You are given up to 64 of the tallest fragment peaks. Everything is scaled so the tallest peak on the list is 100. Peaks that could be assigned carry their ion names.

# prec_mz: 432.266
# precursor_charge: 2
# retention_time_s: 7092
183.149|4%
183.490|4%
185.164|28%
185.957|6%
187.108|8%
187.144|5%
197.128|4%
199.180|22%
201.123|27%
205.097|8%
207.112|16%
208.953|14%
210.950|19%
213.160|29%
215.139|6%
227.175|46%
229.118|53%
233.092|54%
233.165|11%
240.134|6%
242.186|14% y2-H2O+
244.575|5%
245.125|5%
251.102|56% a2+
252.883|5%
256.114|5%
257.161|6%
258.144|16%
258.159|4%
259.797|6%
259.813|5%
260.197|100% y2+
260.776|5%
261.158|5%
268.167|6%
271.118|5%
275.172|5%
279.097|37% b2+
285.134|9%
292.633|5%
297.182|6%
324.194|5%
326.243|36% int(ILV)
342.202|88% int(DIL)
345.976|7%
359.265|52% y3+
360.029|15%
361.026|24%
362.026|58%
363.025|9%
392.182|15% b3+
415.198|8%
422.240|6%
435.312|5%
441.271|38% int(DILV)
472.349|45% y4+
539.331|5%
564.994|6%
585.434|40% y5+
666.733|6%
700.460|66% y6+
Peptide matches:
1) YDILVLK	99%
Modifications: none
Calculated mass: 862.5164 Da
Protein: DNA polymerase I (polA, Q8KBW5)
Protein positions: 444-450
Species: Chlorobaculum tepidum

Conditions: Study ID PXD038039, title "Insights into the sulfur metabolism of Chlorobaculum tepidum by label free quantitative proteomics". Sampled organism(s): Chlorobaculum tepidum TLS. Label-free proteomics of the green sulfur bacterium Chlorobaculum tepidum at different metabolic states: sulfur production (10 h), start (20 h) and end (40 h) of sulfur consumption after incubation. Whole cell lysates and purified extracellular sulfur globules were analysed. Experimental condition: material: whole cell lysate; time: 40 hours post incubation. The digestion used trypsin. For these spectra the fragmentation method was HCD.